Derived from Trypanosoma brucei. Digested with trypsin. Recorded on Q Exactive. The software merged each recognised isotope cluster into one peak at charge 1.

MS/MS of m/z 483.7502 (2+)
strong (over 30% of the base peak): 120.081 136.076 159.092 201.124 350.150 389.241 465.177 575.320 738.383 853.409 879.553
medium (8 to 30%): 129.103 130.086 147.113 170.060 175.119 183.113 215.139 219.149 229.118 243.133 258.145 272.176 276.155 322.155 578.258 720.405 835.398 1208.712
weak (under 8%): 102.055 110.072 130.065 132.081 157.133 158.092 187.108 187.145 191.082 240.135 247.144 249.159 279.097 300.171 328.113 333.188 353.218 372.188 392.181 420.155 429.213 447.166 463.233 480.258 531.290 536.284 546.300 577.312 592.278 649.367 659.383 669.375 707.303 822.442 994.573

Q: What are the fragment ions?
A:
147.113: y1
276.155: y2
389.241: y3
575.320: y4
738.383: y5
853.409: y6
229.118: b2
392.181: b3
578.258: b4
129.103: y1-18
130.086: y1-17
258.145: y2-18
835.398: y6-18
201.124: a2
215.139: LE-28 internal
243.133: LE internal
272.176: WL-28 internal
279.097: DY internal
300.171: WL internal
322.155: YW-28 internal
350.150: YW internal
429.213: WLE internal
463.233: YWL internal
465.177: DYW internal
592.278: YWLE internal
102.055: Imm-E
136.076: Imm-Y
159.092: Imm-W

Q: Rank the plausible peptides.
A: IDYWLEK
Chance of being right: 99%

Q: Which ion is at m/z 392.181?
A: Peak at m/z 392.181, assigned b3: the first 3 residues (IDY), charge 1+.

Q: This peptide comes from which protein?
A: 65 kDa invariant surface glycoprotein (10C8.435, Q587F5), residues 78 to 84 (shared; other genes: 4).

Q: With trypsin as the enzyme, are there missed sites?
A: No, none.